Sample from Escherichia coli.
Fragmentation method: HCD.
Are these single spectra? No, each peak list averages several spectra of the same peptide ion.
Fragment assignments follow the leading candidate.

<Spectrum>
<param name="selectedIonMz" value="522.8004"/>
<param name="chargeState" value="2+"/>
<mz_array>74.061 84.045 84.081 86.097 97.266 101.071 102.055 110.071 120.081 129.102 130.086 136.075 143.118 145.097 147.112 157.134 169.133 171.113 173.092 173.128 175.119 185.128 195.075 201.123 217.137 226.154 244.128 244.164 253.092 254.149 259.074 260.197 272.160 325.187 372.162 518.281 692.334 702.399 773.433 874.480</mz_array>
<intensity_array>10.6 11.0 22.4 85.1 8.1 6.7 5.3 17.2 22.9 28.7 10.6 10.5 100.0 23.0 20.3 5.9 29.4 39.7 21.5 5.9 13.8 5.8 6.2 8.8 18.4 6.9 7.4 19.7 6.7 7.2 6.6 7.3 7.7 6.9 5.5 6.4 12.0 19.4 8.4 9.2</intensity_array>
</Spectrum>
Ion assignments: Imm-T 74.061, Imm-E-H2O 84.045, Imm-K-NH3 84.081, Imm-L/I 86.097, Imm-E 102.055, y1-H2O 129.102, y1-NH3 130.086, a2 143.118, int TA-CO 145.097, y1 147.112, b2 171.113, int TA 173.092, int VT-CO 173.128, int VT 201.123, int TAA 244.128, a3 244.164, b3-H2O 254.149, y2 260.197, b3 272.160, b4-H2O 325.187, y6 702.399, y7 773.433, y8 874.480
Leading candidate: AVTAAVE(me)ELK
Confidence: about even, 50%
Other contenders: AVTAAVEE(me)LK - about even, 50%
From protein: Chaperonin GroEL (groEL, P0A6F5) | Residues: 123-132